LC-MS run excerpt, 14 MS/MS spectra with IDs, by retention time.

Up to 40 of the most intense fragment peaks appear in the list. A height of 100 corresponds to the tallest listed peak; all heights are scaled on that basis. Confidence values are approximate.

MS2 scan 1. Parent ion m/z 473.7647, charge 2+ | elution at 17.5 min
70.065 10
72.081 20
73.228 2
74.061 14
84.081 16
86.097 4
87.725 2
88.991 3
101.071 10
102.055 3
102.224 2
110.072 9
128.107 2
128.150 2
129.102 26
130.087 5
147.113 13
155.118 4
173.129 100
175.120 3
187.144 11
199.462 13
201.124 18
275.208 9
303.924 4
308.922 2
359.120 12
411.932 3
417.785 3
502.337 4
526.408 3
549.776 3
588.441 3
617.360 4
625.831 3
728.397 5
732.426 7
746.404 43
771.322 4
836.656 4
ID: TVEDNLKK
Estimated probability: 0.99
Formula: C40H71N11O15
Bonds covered: 5 of 7
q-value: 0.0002
Marked peaks:
ion	m/z
y1+	147.11
y2+	275.21
y4+	502.34
y5+	617.36
y6+	746.40
b2+	201.12
y1-H2O+	129.10
y1-NH3+	130.09
y6-H2O+	728.40
a1+	74.06
a2+	173.13
internal EDN	359.12
imm(V)	72.08
imm(K-NH3)	84.08
imm(L/I)	86.10
imm(E)	102.06

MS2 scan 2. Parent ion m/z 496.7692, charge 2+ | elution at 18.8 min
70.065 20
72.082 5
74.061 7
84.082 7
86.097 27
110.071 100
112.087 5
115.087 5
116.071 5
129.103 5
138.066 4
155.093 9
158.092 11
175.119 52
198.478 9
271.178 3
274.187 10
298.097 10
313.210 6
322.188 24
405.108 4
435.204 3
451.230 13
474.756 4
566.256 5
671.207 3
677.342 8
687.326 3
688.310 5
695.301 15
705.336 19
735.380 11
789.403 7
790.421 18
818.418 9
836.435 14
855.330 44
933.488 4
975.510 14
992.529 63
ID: RTC(+57.02)VSTIR
Estimated probability: 0.99
Formula: C39H73N15O13S
Bonds covered: 4 of 7
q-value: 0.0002
Marked peaks:
ion	m/z
y1+	175.12
y6+	735.38
y7+	836.44
b6+	705.34
b7+	818.42
y1-NH3+	158.09
y2-NH3+	271.18
b6-H2O+	687.33
b6-NH3+	688.31
a6+	677.34
a7+	790.42
precursor+	992.53
imm(V)	72.08
imm(T)	74.06
imm(L/I)	86.10
imm(R-NH3)	112.09

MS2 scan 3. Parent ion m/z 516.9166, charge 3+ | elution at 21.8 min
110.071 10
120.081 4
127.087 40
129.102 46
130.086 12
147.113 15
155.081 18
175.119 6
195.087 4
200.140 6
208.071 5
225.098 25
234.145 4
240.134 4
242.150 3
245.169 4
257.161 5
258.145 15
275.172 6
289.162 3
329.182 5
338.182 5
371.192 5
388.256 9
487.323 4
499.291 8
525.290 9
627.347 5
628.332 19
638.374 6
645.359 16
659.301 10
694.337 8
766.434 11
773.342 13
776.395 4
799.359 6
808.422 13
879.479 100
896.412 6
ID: AKEAGSDNMQELQK
Estimated probability: 0.99
Formula: C62H105N19O25S
Bonds covered: 8 of 13
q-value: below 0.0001
Marked peaks:
ion	m/z
y1+	147.11
y2+	275.17
y3+	388.26
y5+	645.36
y6+	776.40
b2+	200.14
b3+	329.18
b7+	659.30
b8+	773.34
y1-H2O+	129.10
y1-NH3+	130.09
y2-H2O+	257.16
y2-NH3+	258.15
y4-H2O+	499.29
y5-H2O+	627.35
y5-NH3+	628.33
internal QEL	371.19

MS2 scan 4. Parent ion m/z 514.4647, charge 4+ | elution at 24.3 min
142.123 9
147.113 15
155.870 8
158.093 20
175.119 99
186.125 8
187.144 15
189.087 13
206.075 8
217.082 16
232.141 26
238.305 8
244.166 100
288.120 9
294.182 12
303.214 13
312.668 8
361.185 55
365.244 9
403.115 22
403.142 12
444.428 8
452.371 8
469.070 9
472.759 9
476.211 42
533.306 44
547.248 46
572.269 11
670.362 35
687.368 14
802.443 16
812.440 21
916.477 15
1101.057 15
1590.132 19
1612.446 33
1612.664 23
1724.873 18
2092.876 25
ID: YRC(+57.02)EM(+15.99)EHYEPPADEGR
Estimated probability: 0.90
Formula: C85H123N25O31S2
Bonds covered: 5 of 15
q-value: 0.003
Marked peaks:
ion	m/z
y1+	175.12
y2+	232.14
y3+	361.19
y4+	476.21
y5+	547.25
y1-NH3+	158.09

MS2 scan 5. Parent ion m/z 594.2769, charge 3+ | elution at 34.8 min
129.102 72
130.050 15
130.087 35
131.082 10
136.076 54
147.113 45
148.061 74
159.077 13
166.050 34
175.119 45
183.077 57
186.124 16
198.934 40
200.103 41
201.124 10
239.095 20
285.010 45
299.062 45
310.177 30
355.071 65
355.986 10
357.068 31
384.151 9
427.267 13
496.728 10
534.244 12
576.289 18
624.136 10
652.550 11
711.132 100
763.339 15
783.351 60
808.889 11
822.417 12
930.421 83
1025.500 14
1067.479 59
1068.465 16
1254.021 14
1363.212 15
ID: AQENSALHFSEEQYK
Estimated probability: 0.90
Formula: C77H113N21O28
Bonds covered: 6 of 14
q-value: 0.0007
Marked peaks:
ion	m/z
y1+	147.11
y2+	310.18
y6+	783.35
y7+	930.42
y8+	1067.48
y8++	534.24
b2+	200.10
y1-H2O+	129.10
y1-NH3+	130.09
b2-NH3+	183.08
imm(Y)	136.08

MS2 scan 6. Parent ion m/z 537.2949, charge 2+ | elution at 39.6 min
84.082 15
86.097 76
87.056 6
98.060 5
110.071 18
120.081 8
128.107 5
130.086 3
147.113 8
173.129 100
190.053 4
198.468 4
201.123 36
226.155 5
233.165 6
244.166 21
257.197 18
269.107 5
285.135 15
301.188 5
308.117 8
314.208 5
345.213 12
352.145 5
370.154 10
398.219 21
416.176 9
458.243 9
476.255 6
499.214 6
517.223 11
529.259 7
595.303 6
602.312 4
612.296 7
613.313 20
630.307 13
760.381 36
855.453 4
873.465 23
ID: SIIFHMTPK
Estimated probability: 0.99
Formula: C50H80N12O12S
Bonds covered: 7 of 8
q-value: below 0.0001
Marked peaks:
ion	m/z
y1+	147.11
y2+	244.17
y3+	345.21
y4+	476.26
y5+	613.31
y6+	760.38
y7+	873.47
b2+	201.12
b3+	314.21
y1-NH3+	130.09
y2-H2O+	226.16
y4-H2O+	458.24
y5-H2O+	595.30
y7-H2O+	855.45
a2+	173.13
internal HM	269.11
internal FH	285.14
internal HMT-H2O	352.15
internal HMT	370.15
internal IFH	398.22
internal FHM	416.18
internal FHMT	517.22
internal IFHM	529.26
imm(K-NH3)	84.08
imm(L/I)	86.10
imm(H)	110.07
imm(F)	120.08

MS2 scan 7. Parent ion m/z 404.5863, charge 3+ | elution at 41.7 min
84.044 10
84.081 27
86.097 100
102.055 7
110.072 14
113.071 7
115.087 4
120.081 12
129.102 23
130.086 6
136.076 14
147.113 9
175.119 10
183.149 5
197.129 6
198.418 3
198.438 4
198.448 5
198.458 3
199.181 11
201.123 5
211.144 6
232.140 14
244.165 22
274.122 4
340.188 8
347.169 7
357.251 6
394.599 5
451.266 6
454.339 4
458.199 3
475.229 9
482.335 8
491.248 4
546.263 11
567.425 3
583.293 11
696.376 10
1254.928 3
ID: IKLLVVAQDGR
Estimated probability: 0.98
Formula: C54H98N16O15
Bonds covered: 6 of 10
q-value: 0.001
Marked peaks:
ion	m/z
y1+	175.12
y2+	232.14
y3+	347.17
y4+	475.23
y5+	546.26
b5+	567.43
y4-NH3+	458.20
internal KLLV	454.34
imm(Q-NH3)	84.04
imm(K-NH3)	84.08
imm(L/I)	86.10

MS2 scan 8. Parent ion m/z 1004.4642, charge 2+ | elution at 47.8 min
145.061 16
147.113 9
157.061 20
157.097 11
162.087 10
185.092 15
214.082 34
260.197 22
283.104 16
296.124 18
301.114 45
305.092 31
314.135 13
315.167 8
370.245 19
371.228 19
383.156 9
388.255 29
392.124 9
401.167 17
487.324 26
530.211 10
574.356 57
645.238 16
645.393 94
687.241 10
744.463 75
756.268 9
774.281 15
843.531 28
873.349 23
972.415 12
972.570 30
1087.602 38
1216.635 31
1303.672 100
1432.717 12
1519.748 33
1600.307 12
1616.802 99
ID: SGC(+57.02)SPSESEDEVVASVQLK
Estimated probability: 0.99
Formula: C81H134N22O35S
Bonds covered: 17 of 18
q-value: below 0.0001
Marked peaks:
ion	m/z
y1+	147.11
y2+	260.20
y3+	388.26
y4+	487.32
y5+	574.36
y6+	645.39
y7+	744.46
y8+	843.53
y9+	972.57
y10+	1087.60
y11+	1216.64
y12+	1303.67
y13+	1432.72
y14+	1519.75
y15+	1616.80
b2+	145.06
b3+	305.09
b4+	392.12
y3-H2O+	370.25
y3-NH3+	371.23
b7-H2O+	687.24
internal SP-CO	157.10
internal SP	185.09
internal PSE-H2O	296.12
internal PSE	314.14
internal SVQ	315.17
internal SPSE	401.17
internal PSESE	530.21
internal PSESED	645.24

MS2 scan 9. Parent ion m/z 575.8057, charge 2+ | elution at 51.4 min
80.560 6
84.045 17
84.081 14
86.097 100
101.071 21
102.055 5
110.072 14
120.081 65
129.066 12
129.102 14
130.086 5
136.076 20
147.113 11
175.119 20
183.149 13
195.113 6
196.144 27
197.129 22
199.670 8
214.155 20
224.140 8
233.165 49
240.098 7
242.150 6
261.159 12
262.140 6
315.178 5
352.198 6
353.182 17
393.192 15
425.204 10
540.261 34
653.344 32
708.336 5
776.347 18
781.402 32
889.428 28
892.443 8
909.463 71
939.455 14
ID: QIQQLFSMR
Estimated probability: 0.99
Formula: C50H83N15O14S
Bonds covered: 6 of 8
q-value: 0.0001
Marked peaks:
ion	m/z
y1+	175.12
y3+	393.19
y4+	540.26
y5+	653.34
y6+	781.40
y7+	909.46
b2+	242.15
y7-NH3+	892.44
b2-H2O+	224.14
b3-H2O+	352.20
b3-NH3+	353.18
a1+	101.07
a2+	214.16
internal LF-CO	233.17
internal LF	261.16
imm(Q-NH3)	84.05
imm(L/I)	86.10
imm(F)	120.08

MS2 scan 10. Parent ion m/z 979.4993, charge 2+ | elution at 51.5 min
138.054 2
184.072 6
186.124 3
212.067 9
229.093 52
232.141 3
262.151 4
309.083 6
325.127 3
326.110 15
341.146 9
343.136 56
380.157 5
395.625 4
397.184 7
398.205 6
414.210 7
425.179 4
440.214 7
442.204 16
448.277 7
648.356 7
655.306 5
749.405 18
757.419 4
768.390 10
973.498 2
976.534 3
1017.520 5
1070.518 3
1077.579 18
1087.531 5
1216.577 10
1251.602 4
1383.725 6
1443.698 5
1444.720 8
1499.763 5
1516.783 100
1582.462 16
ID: NNNVPDQVTNITAETLSK
Estimated probability: 0.90
Formula: C81H136N24O32
Bonds covered: 8 of 17
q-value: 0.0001
Marked peaks:
ion	m/z
y4+	448.28
y6+	648.36
y7+	749.41
y9+	976.53
y10+	1077.58
y14+	1516.78
b2+	229.09
b3+	343.14
b4+	442.20
y14-NH3+	1499.76
b2-NH3+	212.07
b3-H2O+	325.13
b3-NH3+	326.11
b4-NH3+	425.18
a4+	414.21
internal PDQ	341.15
internal VPDQ	440.21
internal PDQVTN	655.31

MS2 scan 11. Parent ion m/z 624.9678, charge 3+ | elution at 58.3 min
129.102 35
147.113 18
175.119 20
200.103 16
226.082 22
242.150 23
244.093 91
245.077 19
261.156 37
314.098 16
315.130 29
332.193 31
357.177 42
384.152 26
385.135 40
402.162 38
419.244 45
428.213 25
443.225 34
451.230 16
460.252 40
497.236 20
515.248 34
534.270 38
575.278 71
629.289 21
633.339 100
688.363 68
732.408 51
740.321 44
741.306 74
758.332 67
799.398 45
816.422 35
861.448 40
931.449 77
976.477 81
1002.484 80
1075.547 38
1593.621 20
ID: QSDAINELADQLDQANK
Estimated probability: 0.98
Formula: C76H125N23O32
Bonds covered: 13 of 16
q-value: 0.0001
Marked peaks:
ion	m/z
y1+	147.11
y2+	261.16
y3+	332.19
y4+	460.25
y5+	575.28
y6+	688.36
y7+	816.42
y8+	931.45
y9+	1002.48
b4+	402.16
b5+	515.25
b6+	629.29
b7+	758.33
y1-H2O+	129.10
y4-NH3+	443.23
y7-NH3+	799.40
b3-NH3+	314.10
b4-H2O+	384.15
b4-NH3+	385.14
b5-H2O+	497.24
b7-H2O+	740.32
b7-NH3+	741.31
internal QA	200.10
internal NE-H2O	226.08
internal QL	242.15
internal NE	244.09
internal ADQ	315.13
internal INE	357.18
internal AINE	428.21

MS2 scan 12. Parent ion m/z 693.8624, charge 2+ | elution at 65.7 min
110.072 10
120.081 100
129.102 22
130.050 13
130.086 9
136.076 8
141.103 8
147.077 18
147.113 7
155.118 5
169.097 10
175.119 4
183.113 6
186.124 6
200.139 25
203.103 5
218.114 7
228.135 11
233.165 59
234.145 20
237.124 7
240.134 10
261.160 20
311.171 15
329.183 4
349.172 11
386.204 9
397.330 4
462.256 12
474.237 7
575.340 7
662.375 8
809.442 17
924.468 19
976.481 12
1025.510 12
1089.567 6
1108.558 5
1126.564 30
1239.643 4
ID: FLTTDFSLLDSK
Estimated probability: 0.99
Formula: C64H99N13O21
Bonds covered: 11 of 11
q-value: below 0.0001
Marked peaks:
ion	m/z
y1+	147.11
y2+	234.15
y3+	349.17
y4+	462.26
y5+	575.34
y6+	662.38
y7+	809.44
y8+	924.47
y9+	1025.51
y10+	1126.56
y11+	1239.64
b2+	261.16
y1-H2O+	129.10
y1-NH3+	130.09
y10-H2O+	1108.56
a2+	233.17
internal TT	203.10
imm(F)	120.08

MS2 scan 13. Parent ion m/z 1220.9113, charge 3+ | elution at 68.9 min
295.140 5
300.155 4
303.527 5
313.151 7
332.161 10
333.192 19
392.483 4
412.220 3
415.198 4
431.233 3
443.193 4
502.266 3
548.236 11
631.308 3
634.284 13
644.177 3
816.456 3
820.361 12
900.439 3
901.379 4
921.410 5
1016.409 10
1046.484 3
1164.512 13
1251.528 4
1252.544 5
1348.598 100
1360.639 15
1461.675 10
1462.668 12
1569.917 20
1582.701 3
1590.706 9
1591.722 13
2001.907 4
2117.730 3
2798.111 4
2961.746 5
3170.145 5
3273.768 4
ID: VAEPAYTDAQGELKGEPNTVELPSGWTWADDWK
Estimated probability: 0.90
Formula: C165H238N40O55
Bonds covered: 13 of 32
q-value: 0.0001
Marked peaks:
ion	m/z
y2+	333.19
y5+	634.28
y6+	820.36
y7+	921.41
y9+	1164.51
y10+	1251.53
y11+	1348.60
y12+	1461.68
y13+	1590.71
y17+	2001.91
b3+	300.16
b6+	631.31
b10+	1046.48
internal PNT-H2O	295.14
internal PNT	313.15
internal PAY	332.16
internal KGEP	412.22
internal PAYTD	548.24
y12+ iso1	1462.67
y13+ iso1	1591.72

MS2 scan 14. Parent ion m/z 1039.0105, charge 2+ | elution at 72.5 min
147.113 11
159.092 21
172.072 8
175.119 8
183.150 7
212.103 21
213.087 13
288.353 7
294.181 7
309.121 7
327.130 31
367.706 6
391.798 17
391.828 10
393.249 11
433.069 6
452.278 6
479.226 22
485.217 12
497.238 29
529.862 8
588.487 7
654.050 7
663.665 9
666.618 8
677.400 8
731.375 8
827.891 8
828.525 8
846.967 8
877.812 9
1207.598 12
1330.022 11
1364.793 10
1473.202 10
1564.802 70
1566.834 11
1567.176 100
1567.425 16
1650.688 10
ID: DPNWPLFSNSQNNGIFVK
Estimated probability: 0.90
Formula: C95H137N25O28
Bonds covered: 7 of 17
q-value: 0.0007
Marked peaks:
ion	m/z
y1+	147.11
y3+	393.25
y6+	677.40
y11+	1207.60
y14+	1564.80
b2+	213.09
b3+	327.13
b3-H2O+	309.12
imm(W)	159.09

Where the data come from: Sample species: Schistosoma mansoni. Experimental condition: material: esophageal fragment; time: adult, 45 days after mouse infection. The proteins underwent trypsin digestion.